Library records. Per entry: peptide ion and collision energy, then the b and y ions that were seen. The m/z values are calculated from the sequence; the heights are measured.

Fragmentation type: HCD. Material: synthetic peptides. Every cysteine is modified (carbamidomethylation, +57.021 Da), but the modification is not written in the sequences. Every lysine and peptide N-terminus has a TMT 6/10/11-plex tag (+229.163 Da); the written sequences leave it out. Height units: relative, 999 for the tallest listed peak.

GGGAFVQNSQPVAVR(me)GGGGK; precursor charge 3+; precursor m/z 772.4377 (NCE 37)
	287.192  180 b1
	344.213  100 b2
	376.276  90 y1
	387.743  50 y6^2+
	401.235  140 b3
	433.297  60 y2
	437.277  30 y7^2+
	472.272  480 b4
	472.796  80 y8^2+
	490.319  90 y3
	547.340  170 y4
	570.856  360 y10^2+
	604.362  859 y5
	619.340  999 b5
	634.885  120 y11^2+
	678.401  200 y12^2+
	718.409  869 b6
	735.423  320 y13^2+
	774.478  40 y6
	799.452  350 y14^2+
	846.467  380 b7
	848.986  220 y15^2+
	873.547  30 y7
	922.521  130 y16^2+
	944.584  60 y8
	958.039  60 y17^2+
	960.510  220 b8
	986.550  70 y18^2+
	1015.061  90 y19^2+
	1047.542  190 b9
	1140.705  310 y10
	1175.601  330 b10
	1268.764  30 y11
	1355.796  60 y12
	1371.722  30 b12
	1442.759  50 b13
	1469.839  70 y13
	1541.827  40 b14
	1597.897  70 y14

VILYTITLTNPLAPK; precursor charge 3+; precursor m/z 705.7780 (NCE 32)
	237.168  50 y2^2+
	376.276  180 y1
	377.755  220 y5^2+
	442.323  60 b2
	473.328  999 y2
	544.366  330 y3
	555.407  80 b3
	657.450  110 y4
	718.470  210 b4
	754.502  500 y5
	819.518  250 b5
	868.545  80 y6
	932.602  210 b6
	969.593  60 y7
	1033.650  160 b7
	1146.734  70 b8
	1247.781  60 b9

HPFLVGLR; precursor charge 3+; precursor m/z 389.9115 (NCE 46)
	175.119  430 y1
	184.118  110 b1^2+
	232.645  20 b2^2+
	288.203  30 y2
	345.224  150 y3
	367.229  999 b1
	444.293  160 y4
	464.282  30 b2
	557.377  120 y5
	611.350  20 b3
	704.445  40 y6

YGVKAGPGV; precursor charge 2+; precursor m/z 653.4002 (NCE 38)
	175.108  10 y2
	272.160  350 y3
	329.182  120 y4
	393.234  529 b1
	400.219  30 y5
	450.255  290 b2
	453.794  599 b4^2+
	489.313  649 b5^2+
	517.824  999 b6^2+
	549.323  330 b3
	566.350  140 b7^2+
	594.861  390 b8^2+
	757.477  290 y6
	856.545  60 y7
	906.581  70 b4
	913.567  330 y8
	977.618  60 b5
	1034.640  90 b6

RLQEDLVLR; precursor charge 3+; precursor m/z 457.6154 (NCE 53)
	175.119  999 y1
	193.639  180 b1^2+
	194.139  20 y3^2+
	250.181  20 b2^2+
	288.203  250 y2
	314.211  80 b3^2+
	378.732  180 b4^2+
	386.271  70 b1
	387.271  170 y3
	436.245  869 b5^2+
	436.745  290 y7^2+
	499.355  270 b2
	500.355  270 y4
	615.382  60 y5
	627.414  30 b3
	744.425  20 y6
	756.457  40 b4
	871.484  150 b5
	872.484  60 y7

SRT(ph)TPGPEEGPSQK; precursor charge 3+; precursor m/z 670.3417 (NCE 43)
	237.155  360 b2^2+
	317.202  110 b1
	327.662  220 b3^2+
	344.713  150 y4^2+
	376.276  999 y1
	473.303  150 b2
	504.334  509 y2
	550.793  50 y8^2+
	568.271  60 b8^2+
	579.304  110 y9^2+
	591.366  739 y3
	627.830  80 y10^2+
	632.792  70 b9^2+
	688.419  639 y4
	745.441  789 y5
	874.483  210 y6
	1100.578  150 y8
	1157.600  90 y9
	1254.653  70 y10

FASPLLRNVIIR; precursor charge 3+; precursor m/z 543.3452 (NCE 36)
	175.119  999 y1
	288.203  75 y2
	377.239  179 b1
	401.287  134 y3
	442.295  60 y7^2+
	448.276  134 b2
	500.355  164 y4
	507.819  134 b7^2+
	535.308  701 b3
	547.364  60 y9^2+
	564.840  298 b8^2+
	590.880  75 y10^2+
	614.374  954 b9^2+
	626.398  313 y11^2+
	670.916  910 b10^2+
	727.458  507 b11^2+
	745.445  447 b5
	858.529  75 b6

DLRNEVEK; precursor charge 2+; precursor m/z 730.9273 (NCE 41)
	345.197  110 b1
	376.276  120 y1
	458.281  20 b2
	505.318  80 y2
	558.832  999 y7^2+
	604.387  90 y3
	614.382  40 b3
	728.425  10 b4
	733.429  40 y4
	847.472  100 y5
	857.468  50 b5
	1085.579  50 b7
	1116.657  40 y7

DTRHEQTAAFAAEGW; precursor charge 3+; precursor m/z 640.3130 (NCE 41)
	205.097  340 y1
	262.119  290 y2
	345.197  110 b1
	370.206  20 b4^2+
	434.727  70 b5^2+
	498.757  80 b6^2+
	549.281  190 b7^2+
	584.799  559 b8^2+
	602.346  20 b3
	620.318  999 b9^2+
	693.852  470 b10^2+
	729.370  260 b11^2+
	764.889  50 b12^2+
	829.410  10 b13^2+
	868.447  10 b5
	1239.628  20 b9

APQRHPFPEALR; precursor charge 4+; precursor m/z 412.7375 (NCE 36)
	175.119  260 y1
	273.831  70 b5^3+
	288.203  50 y2
	293.171  210 y5^2+
	301.207  200 b1
	306.182  10 b6^3+
	341.714  839 b4^2+
	359.240  350 y3
	398.260  10 b2
	410.243  999 b5^2+
	458.769  120 b6^2+
	488.283  390 y4
	526.319  90 b3
	532.304  140 b7^2+
	585.336  849 y5
	645.351  10 b9^2+
	682.420  190 b4
	732.404  40 y6
	819.479  20 b5